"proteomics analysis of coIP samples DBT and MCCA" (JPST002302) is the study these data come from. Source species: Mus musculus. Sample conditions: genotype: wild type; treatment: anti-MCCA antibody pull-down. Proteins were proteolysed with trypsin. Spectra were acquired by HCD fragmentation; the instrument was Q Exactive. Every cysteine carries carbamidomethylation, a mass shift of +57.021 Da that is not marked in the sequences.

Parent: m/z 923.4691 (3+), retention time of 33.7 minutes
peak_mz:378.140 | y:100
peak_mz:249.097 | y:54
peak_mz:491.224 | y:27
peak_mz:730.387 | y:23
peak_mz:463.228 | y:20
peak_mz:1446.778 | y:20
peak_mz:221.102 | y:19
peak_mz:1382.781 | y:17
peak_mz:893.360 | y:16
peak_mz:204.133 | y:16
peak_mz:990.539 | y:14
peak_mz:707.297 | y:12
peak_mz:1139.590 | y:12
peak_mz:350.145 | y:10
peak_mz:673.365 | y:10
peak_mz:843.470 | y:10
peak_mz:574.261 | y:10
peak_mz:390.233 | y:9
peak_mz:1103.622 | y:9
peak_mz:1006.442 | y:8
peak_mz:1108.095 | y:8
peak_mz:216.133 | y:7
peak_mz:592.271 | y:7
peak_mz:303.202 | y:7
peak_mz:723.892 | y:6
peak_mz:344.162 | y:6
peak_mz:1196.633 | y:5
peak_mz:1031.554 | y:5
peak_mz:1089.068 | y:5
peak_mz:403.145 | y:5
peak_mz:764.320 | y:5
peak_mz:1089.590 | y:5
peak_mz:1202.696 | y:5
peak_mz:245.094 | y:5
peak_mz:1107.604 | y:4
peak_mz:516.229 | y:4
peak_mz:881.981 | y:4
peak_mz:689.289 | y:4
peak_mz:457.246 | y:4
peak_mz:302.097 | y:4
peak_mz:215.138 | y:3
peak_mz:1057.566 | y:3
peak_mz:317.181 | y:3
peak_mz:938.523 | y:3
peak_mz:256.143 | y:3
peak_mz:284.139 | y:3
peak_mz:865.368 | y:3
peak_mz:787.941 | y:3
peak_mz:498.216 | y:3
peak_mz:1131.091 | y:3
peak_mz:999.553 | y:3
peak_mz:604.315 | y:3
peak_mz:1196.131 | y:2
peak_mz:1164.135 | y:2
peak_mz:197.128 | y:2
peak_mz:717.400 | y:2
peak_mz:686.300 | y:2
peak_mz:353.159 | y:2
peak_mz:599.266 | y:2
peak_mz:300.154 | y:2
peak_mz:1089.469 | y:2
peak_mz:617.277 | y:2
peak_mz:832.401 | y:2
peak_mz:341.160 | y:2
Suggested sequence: (-17.03)-QHEITDGEITSKPM(+15.99)VLFLGPWSVGK (0.99)
Chemical formula: C126H194N30O38S
Calculated monoisotopic mass: 2767.3891 Da
Error: -1.3 ppm
Cleavages seen: 19 of 24
From protein: Sarcalumenin (Srl, Q7TQ48)
Position in protein: 81-105
Fragment assignments:
peak_mz:378.140 | y:100 | id:b3
peak_mz:249.097 | y:54 | id:b2
peak_mz:491.224 | y:27 | id:b4
peak_mz:730.387 | y:23 | id:y7
peak_mz:463.228 | y:20 | id:a4
peak_mz:1446.778 | y:20 | id:y13
peak_mz:221.102 | y:19 | id:a2
peak_mz:1382.781 | y:17 | id:y13-CH4SO
peak_mz:893.360 | y:16 | id:b8
peak_mz:204.133 | y:16 | id:y2
peak_mz:990.539 | y:14 | id:y9
peak_mz:707.297 | y:12 | id:b6
peak_mz:1139.590 | y:12 | id:y21++
peak_mz:350.145 | y:10 | id:a3
peak_mz:673.365 | y:10 | id:y6
peak_mz:843.470 | y:10 | id:y8
peak_mz:574.261 | y:10 | id:b5-H2O
peak_mz:390.233 | y:9 | id:y4
peak_mz:1103.622 | y:9 | id:y10
peak_mz:1006.442 | y:8 | id:b9
peak_mz:1108.095 | y:8 | id:unassigned
peak_mz:216.133 | y:7 | id:int(SK)
peak_mz:592.271 | y:7 | id:b5
peak_mz:303.202 | y:7 | id:y3
peak_mz:723.892 | y:6 | id:y13++
peak_mz:344.162 | y:6 | id:int(PM(+15.99)V)
peak_mz:1196.633 | y:5 | id:y22++ iso1
peak_mz:1031.554 | y:5 | id:y19++
peak_mz:1089.068 | y:5 | id:y20++
peak_mz:403.145 | y:5 | id:int(TDGE)
peak_mz:764.320 | y:5 | id:b7
peak_mz:1089.590 | y:5 | id:unassigned
peak_mz:1202.696 | y:5 | id:y11
peak_mz:245.094 | y:5 | id:int(PM(+15.99))
peak_mz:1107.604 | y:4 | id:unassigned
peak_mz:516.229 | y:4 | id:unassigned
peak_mz:881.981 | y:4 | id:y16++
peak_mz:689.289 | y:4 | id:b6-H2O
peak_mz:457.246 | y:4 | id:int(PM(+15.99)VL)
peak_mz:302.097 | y:4 | id:int(DGE)
peak_mz:215.138 | y:3 | id:int(IT)
peak_mz:1057.566 | y:3 | id:unassigned
peak_mz:317.181 | y:3 | id:int(TSK)
peak_mz:938.523 | y:3 | id:y17++
peak_mz:256.143 | y:3 | id:int(PW-CO)
peak_mz:284.139 | y:3 | id:int(PW)
peak_mz:865.368 | y:3 | id:a8
peak_mz:787.941 | y:3 | id:y14++
peak_mz:498.216 | y:3 | id:unassigned
peak_mz:1131.091 | y:3 | id:unassigned
peak_mz:999.553 | y:3 | id:y19-CH4SO++
peak_mz:604.315 | y:3 | id:int(PM(+15.99)VLF)
peak_mz:1196.131 | y:2 | id:y22++
peak_mz:1164.135 | y:2 | id:y22-CH4SO++
peak_mz:197.128 | y:2 | id:int(IT-H2O)
peak_mz:717.400 | y:2 | id:int(PM(+15.99)VLFL)
peak_mz:686.300 | y:2 | id:unassigned
peak_mz:353.159 | y:2 | id:unassigned
peak_mz:599.266 | y:2 | id:unassigned
peak_mz:300.154 | y:2 | id:int(GEI)
peak_mz:1089.469 | y:2 | id:unassigned
peak_mz:617.277 | y:2 | id:unassigned
peak_mz:832.401 | y:2 | id:unassigned
peak_mz:341.160 | y:2 | id:int(GPW)